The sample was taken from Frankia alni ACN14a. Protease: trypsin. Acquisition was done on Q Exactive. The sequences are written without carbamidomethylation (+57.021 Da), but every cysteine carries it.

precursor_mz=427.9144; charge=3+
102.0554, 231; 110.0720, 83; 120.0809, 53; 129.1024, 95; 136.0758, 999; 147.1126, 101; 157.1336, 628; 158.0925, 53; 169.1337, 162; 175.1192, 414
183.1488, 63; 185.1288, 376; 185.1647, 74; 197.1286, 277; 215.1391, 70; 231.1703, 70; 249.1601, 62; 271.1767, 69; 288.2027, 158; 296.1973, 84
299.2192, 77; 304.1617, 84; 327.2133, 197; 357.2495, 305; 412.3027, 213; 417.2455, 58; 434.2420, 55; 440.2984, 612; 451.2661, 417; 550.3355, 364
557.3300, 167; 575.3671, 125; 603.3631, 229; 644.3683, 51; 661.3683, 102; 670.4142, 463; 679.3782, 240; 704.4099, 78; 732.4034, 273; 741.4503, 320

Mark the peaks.
E immonium (102.0554), Y immonium (136.0758), y1-NH3 (158.0925), y1 (175.1192), y2-NH3 (271.1767), y2 (288.2027), a3 (299.2192), b3 (327.2133), a4 (412.3027), y3-NH3 (434.2420), b4 (440.2984), y3 (451.2661), y4 (550.3355), a5 (575.3671), b5 (603.3631), y5-H2O (661.3683), y5 (679.3782), a6 (704.4099), b6 (732.4034)

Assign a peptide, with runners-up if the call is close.
RAVLYEVYLR
Conf.: confident
Alternatives: -
Further peaks fit a co-eluting peptide: LALEAPIK [z=2] - y1 (147.1126), b2 (185.1288), y3 (357.2495), y5 (557.3300), y6 (670.4142), y7 (741.4503)